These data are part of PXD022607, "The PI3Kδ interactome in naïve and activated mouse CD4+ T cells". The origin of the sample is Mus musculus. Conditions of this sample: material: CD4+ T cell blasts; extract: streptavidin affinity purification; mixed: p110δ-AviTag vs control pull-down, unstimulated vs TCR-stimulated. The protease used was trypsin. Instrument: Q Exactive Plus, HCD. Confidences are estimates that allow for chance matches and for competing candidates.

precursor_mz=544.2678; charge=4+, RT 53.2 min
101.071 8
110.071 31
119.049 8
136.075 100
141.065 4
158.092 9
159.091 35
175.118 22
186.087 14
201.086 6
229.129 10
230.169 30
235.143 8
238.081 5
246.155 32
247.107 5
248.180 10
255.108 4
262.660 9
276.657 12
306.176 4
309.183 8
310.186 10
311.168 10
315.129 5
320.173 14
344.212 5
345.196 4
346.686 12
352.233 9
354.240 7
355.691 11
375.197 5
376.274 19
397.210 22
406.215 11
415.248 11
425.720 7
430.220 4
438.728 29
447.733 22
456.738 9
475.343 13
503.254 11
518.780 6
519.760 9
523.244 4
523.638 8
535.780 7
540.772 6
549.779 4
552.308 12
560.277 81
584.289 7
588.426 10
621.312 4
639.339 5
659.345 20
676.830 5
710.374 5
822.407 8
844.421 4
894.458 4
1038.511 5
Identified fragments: none
Top candidate: unknown
Observed mass: 2173.042 Da